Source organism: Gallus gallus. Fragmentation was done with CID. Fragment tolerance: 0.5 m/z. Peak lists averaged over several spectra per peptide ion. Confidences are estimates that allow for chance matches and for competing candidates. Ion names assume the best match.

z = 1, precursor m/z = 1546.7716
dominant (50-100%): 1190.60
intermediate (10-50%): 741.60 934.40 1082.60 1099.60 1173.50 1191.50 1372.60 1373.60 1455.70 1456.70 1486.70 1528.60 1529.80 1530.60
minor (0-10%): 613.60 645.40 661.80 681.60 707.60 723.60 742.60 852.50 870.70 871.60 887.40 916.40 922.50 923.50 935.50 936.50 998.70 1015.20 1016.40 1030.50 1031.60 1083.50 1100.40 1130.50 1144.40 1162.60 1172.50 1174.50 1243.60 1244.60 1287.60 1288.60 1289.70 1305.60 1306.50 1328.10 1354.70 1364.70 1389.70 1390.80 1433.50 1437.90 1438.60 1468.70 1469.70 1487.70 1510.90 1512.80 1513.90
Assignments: 741.60 is y_6 | 1030.50 is y_8 +C[+57.0215]E | 1190.60 is y_9 +C[+57.0215] | 1305.60 is y_10 +D | 934.40 is b_7 | 1243.60 is b_10 +PIV | 1372.60 is b_11 +E | 1172.50 is y_9-H2O | 1173.50 is y_9-NH3 | 916.40 is b_7-H2O | 1529.80 is precursor-NH3 | 742.60 is y_6 13C | 935.50 is b_7 13C | 1174.50 is y_9-NH3 13C | 1191.50 is y_9 13C | 1244.60 is b_10 13C | 1306.50 is y_10 13C | 1373.60 is b_11 13C
Ranked matches: {"IKDC[+57.0215]C[+57.0215]EKPIVER": "99%"}
PTMs: carbamidomethylation on C4 and carbamidomethylation on C5
Chemical formula: C64H111N19O21S2
Calculated mass: 1545.7643 Da
Share of listed intensity explained: 53%
Organism: Gallus gallus
Order not shown by the fragments: I1-K2, C5-E6, P8-V10